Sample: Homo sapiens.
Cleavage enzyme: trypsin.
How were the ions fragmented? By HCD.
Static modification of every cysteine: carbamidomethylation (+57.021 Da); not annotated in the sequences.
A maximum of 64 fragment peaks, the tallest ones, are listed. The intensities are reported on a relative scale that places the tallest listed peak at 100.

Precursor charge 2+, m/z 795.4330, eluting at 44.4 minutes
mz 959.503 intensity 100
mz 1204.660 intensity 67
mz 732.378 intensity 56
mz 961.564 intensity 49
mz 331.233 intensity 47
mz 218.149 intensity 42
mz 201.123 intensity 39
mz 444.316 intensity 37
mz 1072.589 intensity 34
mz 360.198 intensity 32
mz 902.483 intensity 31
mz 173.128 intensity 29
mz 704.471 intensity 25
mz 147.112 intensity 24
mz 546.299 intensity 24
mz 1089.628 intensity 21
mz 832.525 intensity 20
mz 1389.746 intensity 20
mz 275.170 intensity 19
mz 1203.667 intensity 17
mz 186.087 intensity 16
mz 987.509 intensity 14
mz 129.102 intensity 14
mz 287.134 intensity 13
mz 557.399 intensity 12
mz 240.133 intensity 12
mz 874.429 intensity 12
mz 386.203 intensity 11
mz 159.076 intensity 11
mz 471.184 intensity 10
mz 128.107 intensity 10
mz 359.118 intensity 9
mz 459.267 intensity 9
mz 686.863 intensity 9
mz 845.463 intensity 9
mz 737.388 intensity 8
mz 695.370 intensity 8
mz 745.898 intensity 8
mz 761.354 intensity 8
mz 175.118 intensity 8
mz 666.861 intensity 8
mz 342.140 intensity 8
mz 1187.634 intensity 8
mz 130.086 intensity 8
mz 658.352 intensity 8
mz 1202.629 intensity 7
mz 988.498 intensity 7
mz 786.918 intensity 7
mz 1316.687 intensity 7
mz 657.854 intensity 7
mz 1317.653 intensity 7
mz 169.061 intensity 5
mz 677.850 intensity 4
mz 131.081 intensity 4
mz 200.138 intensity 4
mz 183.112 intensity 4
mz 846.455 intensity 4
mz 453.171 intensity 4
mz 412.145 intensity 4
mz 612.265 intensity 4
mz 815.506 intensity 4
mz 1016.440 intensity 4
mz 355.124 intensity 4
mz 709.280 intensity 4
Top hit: VTGQN(deam)QEQFLLLAK
Estimated confidence: strong
Mods: deamidation on N5; Theoretical neutral mass: 1588.8461 Da; Precursor error: +3.4 ppm; Matched intensity: 57%; Source protein: COP9 signalosome complex subunit 7a (COPS7A, Q9UBW8); Taxon: Homo sapiens; Observed mass: 1588.851 Da
Matched peaks: 129.102: y1-18; 130.086: y1-17; 131.081: int. TG-28; 147.112: y1; 159.076: int. TG; 173.128: a2; 183.112: b2-18; 186.087: int. GQ; 200.138: y2-18; 201.123: b2; 218.149: y2; 240.133: b3-18; 287.134: int. TGQ; 331.233: y3; 386.203: b4; 444.316: y4; 557.399: y5; 612.265: b6-17; 657.854: y11-18^2+; 658.352: y11-17^2+; 666.861: y11^2+; 686.863: y12-17^2+; 695.370: y12^2+; 704.471: y6; 737.388: y13-17^2+; 745.898: y13^2+; 786.918: precursor-17^2+; 815.506: y7-17; 832.525: y7; 961.564: y8; 1016.440: b9-17; 1089.628: y9; 1187.634: y10-17; 1204.660: y10; 1389.746: y12